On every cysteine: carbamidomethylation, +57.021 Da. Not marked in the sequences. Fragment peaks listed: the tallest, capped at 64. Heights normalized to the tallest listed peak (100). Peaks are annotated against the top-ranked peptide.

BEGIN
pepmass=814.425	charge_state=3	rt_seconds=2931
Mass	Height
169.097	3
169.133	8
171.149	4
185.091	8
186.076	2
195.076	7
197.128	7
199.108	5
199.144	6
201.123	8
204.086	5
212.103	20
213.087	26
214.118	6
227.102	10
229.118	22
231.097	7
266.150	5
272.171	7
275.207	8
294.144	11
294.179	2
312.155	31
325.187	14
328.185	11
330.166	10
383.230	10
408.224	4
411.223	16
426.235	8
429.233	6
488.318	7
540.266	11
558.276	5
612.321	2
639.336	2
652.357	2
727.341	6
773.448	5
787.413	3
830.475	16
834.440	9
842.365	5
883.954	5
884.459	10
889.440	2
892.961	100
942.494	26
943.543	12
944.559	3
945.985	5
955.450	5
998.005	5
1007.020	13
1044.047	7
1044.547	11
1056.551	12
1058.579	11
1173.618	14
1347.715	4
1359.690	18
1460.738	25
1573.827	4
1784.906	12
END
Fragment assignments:
275.207	y2 +KK
488.318	y4 +NV
773.448	y7 +GLD
830.475	y8 +G
1058.579	y10 +DI
1173.618	y11 +D
1359.690	y12 +W
1460.738	y13 +T
1573.827	y14 +I
787.413	y14++
1784.906	y16 +PN
892.961	y16++
942.494	y17++ +V
1007.020	y18++ +E
1056.551	y19++ +V
231.097	b2 +ET
330.166	b3 +V
429.233	b4 +V
558.276	b5 +E
883.954	y16-H2O++
998.005	y18-H2O++
213.087	b2-H2O
312.155	b3-H2O
411.223	b4-H2O
540.266	b5-H2O
639.336	b6-H2O
169.133	VP-CO internal
171.149	VV-CO internal
197.128	VP internal
199.144	VV internal
201.123	TV internal
212.103	PN internal
214.118	NV internal
229.118	VE internal
325.187	PNI internal
328.185	VVE internal
426.235	PNIT internal
727.341	PNITWD internal
884.459	y16-H2O++ iso1
Proposed sequence: ETVVEVPNITWDDIGGLDNVKK (confidence 99%)
Molecular formula: C108H173N27O37 | Theoretical neutral mass: 2440.2486 Da | Matched intensity: 78% | Cleavages seen: 14 of 21 | Measured neutral mass: 2440.253 Da | Order not fixed by the main ion series: E1-T2, P7-N8, D13-I14, G16-D18, N19-V20

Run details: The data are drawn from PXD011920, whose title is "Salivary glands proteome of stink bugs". Enzyme used for proteolysis: trypsin. Instrument for these spectra: Q Exactive Plus.